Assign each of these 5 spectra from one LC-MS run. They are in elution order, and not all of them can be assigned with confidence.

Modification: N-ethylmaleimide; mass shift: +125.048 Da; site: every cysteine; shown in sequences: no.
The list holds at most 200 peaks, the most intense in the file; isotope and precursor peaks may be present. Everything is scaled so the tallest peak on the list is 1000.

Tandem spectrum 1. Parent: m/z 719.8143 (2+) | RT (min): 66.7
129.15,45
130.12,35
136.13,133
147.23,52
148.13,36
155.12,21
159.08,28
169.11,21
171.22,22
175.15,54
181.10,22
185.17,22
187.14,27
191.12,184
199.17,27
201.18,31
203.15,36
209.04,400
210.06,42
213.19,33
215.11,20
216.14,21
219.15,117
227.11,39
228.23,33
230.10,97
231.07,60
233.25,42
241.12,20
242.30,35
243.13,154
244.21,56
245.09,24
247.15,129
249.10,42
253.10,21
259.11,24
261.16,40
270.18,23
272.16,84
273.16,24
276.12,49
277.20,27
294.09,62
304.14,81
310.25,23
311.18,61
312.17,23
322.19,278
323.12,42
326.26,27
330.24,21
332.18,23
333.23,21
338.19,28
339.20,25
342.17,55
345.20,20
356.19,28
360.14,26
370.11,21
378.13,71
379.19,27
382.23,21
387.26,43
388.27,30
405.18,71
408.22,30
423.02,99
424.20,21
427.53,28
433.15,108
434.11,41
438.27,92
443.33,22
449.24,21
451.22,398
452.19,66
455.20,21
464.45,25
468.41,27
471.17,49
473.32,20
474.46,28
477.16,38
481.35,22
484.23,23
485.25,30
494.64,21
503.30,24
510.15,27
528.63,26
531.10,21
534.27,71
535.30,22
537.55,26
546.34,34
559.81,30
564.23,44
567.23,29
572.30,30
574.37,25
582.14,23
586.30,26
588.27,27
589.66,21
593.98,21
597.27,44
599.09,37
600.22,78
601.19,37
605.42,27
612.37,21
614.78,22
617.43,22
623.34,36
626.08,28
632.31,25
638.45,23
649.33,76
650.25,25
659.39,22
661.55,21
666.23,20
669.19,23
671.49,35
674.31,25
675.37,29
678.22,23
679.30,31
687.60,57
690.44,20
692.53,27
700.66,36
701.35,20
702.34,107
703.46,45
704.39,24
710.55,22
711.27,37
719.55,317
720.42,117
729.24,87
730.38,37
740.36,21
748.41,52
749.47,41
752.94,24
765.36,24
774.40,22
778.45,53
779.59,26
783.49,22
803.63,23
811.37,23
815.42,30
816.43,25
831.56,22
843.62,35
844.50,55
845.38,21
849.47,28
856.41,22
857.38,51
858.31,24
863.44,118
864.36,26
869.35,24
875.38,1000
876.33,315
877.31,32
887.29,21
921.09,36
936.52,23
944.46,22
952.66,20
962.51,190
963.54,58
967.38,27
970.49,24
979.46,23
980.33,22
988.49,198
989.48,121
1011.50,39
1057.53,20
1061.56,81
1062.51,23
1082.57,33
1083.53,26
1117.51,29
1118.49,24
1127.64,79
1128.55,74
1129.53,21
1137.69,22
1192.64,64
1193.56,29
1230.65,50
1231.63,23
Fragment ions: 875.38 y7+, 209.04 b2+, 451.22 b4+, 876.33 y7+ 13C, 322.19 b3+, 988.49 y8+, 191.12 b2-H2O+, 989.48 y8+ 13C, 433.15 b4-H2O+, 438.27 y7++, 304.14 b3-H2O+, 649.33 y5+, 405.18 y3+, 534.27 y4+, 452.19 b4+ 13C, 147.23 y1+, 857.38 y7-H2O+, 1230.65 y10+, 276.12 y2+, 434.11 b4-H2O+ 13C, 1117.51 y9+, 650.25 y5+ 13C, 970.49 y8-H2O+, 1118.49 y9+ 13C, 1231.63 y10+ 13C, 181.10 a2+, 535.30 y4+ 13C
Hits:
* EGLELPEDEEEK with a sodium ion in place of a proton (+21.982 Da); the site is not settled: 0.90
Precursor neutral mass: 1437.614 Da

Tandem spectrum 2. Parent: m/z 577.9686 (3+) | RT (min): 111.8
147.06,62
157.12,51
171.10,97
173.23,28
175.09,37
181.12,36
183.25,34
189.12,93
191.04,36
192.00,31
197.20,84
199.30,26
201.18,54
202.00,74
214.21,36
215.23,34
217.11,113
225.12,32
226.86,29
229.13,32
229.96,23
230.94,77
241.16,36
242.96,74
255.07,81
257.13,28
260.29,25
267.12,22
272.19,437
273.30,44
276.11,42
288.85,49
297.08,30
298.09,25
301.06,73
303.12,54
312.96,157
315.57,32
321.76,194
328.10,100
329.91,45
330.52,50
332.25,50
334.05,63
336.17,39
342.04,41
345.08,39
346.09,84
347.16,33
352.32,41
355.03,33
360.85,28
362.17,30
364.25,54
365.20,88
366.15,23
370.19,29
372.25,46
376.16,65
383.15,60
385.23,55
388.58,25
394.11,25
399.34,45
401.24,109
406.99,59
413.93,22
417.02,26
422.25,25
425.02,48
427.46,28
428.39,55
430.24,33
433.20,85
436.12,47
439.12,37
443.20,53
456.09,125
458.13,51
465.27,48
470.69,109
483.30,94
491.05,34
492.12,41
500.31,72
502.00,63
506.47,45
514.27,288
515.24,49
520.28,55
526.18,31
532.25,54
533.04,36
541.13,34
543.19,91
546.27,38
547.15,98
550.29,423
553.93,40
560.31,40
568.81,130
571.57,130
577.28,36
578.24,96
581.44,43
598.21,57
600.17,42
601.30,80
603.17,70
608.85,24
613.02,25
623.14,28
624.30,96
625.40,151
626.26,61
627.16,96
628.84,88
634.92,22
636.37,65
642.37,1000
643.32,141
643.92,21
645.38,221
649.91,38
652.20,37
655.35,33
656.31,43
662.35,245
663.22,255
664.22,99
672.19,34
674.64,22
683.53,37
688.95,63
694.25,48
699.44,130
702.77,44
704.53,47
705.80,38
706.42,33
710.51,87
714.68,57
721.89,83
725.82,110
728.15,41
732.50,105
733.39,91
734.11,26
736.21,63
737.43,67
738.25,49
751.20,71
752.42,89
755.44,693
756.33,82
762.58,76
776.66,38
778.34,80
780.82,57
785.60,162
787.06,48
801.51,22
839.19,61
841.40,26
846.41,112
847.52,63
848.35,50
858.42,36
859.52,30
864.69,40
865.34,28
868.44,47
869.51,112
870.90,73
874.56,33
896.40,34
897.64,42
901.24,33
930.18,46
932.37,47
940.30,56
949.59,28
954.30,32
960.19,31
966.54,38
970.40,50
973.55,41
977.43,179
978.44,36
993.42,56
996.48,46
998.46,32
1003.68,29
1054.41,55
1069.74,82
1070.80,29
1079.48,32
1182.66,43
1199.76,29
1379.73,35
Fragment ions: 642.37 y5+, 755.44 y6+, 272.19 y2+, 550.29 b5+, 514.27 y4+, 663.22 b6+, 645.38 b6-H2O+, 321.76 y5++, 977.43 b9+, 625.40 y5-NH3+, 643.32 y5+ 13C, 217.11 b2+, 846.41 b8-H2O+, 401.24 y3+, 664.22 b6+ 13C, 624.30 y5-H2O+, 189.12 a2+, 346.09 b3-H2O+, 721.89 b13-H2O++, 1069.74 y9+, 756.33 y6+ 13C, 255.07 y2-NH3+, 847.52 b8-H2O+ 13C, 626.26 y5-NH3+ 13C, 364.25 b3+, 515.24 y4+ 13C, 868.44 y7+, 1182.66 y10+, 336.17 a3+, 175.09 y1+, 978.44 b9+ 13C, 1070.80 y9+ 13C
Hits:
* (+42.01)-SSFADISNLLQIEPR: 0.80
Precursor neutral mass: 1730.884 Da

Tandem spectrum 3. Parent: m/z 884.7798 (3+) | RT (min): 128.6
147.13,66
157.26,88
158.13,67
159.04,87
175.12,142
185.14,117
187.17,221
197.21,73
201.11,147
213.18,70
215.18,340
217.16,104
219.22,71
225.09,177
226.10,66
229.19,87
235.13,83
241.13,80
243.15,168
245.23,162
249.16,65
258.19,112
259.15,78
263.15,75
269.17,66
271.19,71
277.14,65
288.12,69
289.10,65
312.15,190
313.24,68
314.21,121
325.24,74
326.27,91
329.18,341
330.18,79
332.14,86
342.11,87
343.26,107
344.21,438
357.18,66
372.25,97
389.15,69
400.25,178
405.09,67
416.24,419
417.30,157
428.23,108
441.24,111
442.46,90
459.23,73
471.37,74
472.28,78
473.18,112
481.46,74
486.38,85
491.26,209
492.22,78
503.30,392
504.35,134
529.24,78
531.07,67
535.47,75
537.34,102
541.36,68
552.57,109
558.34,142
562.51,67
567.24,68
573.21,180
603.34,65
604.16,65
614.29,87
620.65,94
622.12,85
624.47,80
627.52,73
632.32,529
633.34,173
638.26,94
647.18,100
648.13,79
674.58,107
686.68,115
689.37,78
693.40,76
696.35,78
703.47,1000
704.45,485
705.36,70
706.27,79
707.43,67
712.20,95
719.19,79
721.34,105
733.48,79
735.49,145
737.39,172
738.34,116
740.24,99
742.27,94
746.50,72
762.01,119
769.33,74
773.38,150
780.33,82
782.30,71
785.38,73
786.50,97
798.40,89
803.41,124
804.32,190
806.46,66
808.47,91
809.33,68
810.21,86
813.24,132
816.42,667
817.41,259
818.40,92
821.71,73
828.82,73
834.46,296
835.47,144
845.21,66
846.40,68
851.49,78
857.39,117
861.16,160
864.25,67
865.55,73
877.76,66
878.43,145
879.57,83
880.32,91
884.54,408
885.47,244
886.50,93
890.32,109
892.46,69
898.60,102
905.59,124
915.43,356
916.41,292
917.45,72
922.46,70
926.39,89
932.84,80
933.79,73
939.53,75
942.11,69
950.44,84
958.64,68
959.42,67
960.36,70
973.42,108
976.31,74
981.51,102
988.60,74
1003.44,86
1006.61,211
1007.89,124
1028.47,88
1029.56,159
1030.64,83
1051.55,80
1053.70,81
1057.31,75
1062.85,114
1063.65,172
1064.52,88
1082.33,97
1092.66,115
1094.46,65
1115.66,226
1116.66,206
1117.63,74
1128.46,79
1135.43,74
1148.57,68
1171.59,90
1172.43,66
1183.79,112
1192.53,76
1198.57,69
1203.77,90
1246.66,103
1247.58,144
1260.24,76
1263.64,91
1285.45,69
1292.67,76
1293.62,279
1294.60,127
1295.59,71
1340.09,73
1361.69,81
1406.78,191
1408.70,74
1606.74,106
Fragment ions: 703.47 y7+, 816.42 y8+, 632.32 y6+, 704.45 y7+ 13C, 344.21 b3+, 416.24 y4+, 503.30 y5+, 915.43 y9+, 329.18 y3+, 215.18 b2+, 834.46 b7+, 1293.62 b12+, 817.41 y8+ 13C, 1115.66 y11+, 187.17 a2+, 1006.61 b9+, 491.26 b4+, 1406.78 b13+, 312.15 y3-NH3+, 633.34 y6+ 13C, 417.30 y4+ 13C, 735.49 b6+, 835.47 b7+ 13C, 175.12 y1+, 558.34 y11++, 504.35 y5+ 13C, 1294.60 b12+ 13C, 1606.74 b15-H2O+, 1246.66 y12+, 798.40 y8-H2O+, 1028.47 y10+, 614.29 y6-H2O+, 492.22 b4+ 13C
Hits:
* TLEFPFVN(+0.98)GSAEIMSLVLAESSPGR: 0.90
Modified residues: deamidation on N8
Share of listed intensity explained: 36%
Backbone bonds with an ion: 18 of 24
Precursor neutral mass: 2651.318 Da
Residues the ladder does not order: T1-L2, P5-F6, N8-G9, S10-E12, P23-G24

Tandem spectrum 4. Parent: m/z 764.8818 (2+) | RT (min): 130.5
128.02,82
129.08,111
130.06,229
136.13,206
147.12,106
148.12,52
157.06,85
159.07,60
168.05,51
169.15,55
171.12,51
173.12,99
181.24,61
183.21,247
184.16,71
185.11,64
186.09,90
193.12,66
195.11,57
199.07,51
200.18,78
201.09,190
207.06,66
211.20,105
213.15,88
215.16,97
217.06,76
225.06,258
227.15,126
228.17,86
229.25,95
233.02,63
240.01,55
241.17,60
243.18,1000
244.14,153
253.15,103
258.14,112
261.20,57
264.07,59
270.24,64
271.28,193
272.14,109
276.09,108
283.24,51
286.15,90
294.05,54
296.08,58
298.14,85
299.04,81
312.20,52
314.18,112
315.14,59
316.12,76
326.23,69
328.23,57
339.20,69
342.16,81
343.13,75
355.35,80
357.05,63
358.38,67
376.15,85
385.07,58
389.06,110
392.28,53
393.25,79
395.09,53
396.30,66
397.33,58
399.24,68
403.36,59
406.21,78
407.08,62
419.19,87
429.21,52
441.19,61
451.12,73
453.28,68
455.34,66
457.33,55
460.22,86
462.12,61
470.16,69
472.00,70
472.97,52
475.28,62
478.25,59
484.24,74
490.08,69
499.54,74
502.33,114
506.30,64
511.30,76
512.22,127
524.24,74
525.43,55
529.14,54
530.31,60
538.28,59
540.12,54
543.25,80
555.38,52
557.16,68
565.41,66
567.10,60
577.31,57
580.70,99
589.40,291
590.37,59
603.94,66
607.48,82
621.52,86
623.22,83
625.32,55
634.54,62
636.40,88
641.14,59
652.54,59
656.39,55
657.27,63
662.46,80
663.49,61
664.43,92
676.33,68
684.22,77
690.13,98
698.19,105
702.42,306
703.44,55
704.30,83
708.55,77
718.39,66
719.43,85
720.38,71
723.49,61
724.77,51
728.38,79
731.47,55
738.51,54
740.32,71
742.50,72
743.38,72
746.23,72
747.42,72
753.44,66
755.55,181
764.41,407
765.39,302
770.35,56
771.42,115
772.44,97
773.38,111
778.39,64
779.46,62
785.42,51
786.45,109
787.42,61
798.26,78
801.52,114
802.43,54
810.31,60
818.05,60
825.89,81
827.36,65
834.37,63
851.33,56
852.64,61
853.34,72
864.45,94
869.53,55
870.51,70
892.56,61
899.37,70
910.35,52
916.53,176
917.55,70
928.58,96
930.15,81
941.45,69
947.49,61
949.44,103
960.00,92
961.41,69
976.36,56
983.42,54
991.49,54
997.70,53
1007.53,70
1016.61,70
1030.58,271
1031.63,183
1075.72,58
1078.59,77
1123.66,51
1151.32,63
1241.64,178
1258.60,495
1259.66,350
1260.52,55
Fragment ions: 243.18 a2+, 1258.60 y10+, 1259.66 y10+ 13C, 702.42 y6+, 589.40 y5+, 1030.58 y9+, 130.06 a1+ or y1-NH3+, 271.28 b2+, 1031.63 y9+ 13C, 1241.64 y10-NH3+, 916.53 y8+, 801.52 y7+, 502.33 y4+, 258.14 y2-H2O+, 129.08 y1-H2O+, 276.09 y2+, 147.12 y1+, 253.15 b2-H2O+, 917.55 y8+ 13C, 827.36 b6+, 810.31 b6-NH3+, 590.37 y5+ 13C, 703.44 y6+ 13C, 802.43 y7+ 13C
Hits:
* (+42.01)-DICNDVLSLLEK: 0.85
Modified residues: acetylation on the N-terminus
Share of listed intensity explained: 26%
Backbone bonds with an ion: 9 of 11
Precursor neutral mass: 1527.749 Da
Residues the ladder does not order: D1-I2

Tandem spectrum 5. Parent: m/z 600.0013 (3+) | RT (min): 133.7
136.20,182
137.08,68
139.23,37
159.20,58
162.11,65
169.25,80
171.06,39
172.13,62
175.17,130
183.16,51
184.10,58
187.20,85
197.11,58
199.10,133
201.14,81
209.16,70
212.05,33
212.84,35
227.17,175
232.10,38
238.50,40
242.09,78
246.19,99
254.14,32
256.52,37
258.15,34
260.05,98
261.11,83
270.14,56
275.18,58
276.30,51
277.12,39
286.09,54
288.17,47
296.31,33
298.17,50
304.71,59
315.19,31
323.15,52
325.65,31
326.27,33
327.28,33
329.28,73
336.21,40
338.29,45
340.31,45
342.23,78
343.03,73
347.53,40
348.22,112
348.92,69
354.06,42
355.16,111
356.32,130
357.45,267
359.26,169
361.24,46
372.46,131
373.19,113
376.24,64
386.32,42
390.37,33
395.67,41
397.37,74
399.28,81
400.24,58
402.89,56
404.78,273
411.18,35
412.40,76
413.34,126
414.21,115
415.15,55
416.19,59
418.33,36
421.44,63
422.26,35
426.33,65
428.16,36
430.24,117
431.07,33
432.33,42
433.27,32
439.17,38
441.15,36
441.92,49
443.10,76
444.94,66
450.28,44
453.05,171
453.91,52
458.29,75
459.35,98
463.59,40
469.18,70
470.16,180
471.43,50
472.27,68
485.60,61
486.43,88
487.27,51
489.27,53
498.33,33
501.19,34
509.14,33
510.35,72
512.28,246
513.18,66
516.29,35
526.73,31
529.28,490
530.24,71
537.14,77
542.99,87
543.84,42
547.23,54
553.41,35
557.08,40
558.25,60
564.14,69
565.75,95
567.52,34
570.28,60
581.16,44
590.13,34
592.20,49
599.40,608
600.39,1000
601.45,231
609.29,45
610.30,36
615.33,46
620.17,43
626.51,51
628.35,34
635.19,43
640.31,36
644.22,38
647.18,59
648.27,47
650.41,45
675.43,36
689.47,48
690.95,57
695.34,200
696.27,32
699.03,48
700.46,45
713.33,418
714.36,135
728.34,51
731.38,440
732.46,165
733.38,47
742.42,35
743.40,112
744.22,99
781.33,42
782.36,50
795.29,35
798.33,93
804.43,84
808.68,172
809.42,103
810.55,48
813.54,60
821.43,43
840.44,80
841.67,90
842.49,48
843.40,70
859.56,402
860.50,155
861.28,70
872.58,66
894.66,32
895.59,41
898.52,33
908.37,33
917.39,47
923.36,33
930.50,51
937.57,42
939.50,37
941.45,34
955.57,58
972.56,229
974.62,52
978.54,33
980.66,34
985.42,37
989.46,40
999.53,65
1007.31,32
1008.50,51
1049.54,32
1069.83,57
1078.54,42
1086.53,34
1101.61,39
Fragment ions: 529.28 y5+, 731.38 y7+, 713.33 b7+, 859.56 y8+, 404.78 b8-H2O++, 512.28 b5+, 972.56 y9+, 695.34 b7-H2O+, 470.16 b9++, 227.17 b2+, 359.26 y3+, 732.46 y7+ 13C, 860.50 y8+ 13C, 175.17 y1+, 430.24 y8++, 246.19 y2+, 342.23 y3-NH3+, 530.24 y5+ 13C, 209.16 b2-H2O+, 472.27 y4+, 513.18 b5+ 13C, 609.29 b6-NH3+, 939.50 b9+, 1049.54 b10-H2O+, 696.27 b7-H2O+ 13C
Hits:
* (+42.01)-IAEGVNSLLQMAGLLAR: 0.85
Modified residues: acetylation on the N-terminus
Share of listed intensity explained: 27%
Backbone bonds with an ion: 11 of 16
Precursor neutral mass: 1796.982 Da
Residues the ladder does not order: I1-A2, E3-V5, N6-S7, M11-A12

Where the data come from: Organisms in this study: Homo sapiens and Mus musculus. In situ TCA precipitation, lysis with NEM thiol blocking, acetone re-precipitation, in-gel trypsin digestion; C18 nanoLC 130-min gradient, Orbitrap Fusion Lumos with FAIMS (-40/-55/-70 V), DDA with HCD and ion-trap MS2. Recorded for this sample: extract: in-gel tryptic digest. Enzyme used for proteolysis: trypsin. Mass spectrometer: Orbitrap Fusion Lumos. Fragmentation method: HCD. MS2 resolution: low (0.5 m/z tolerance).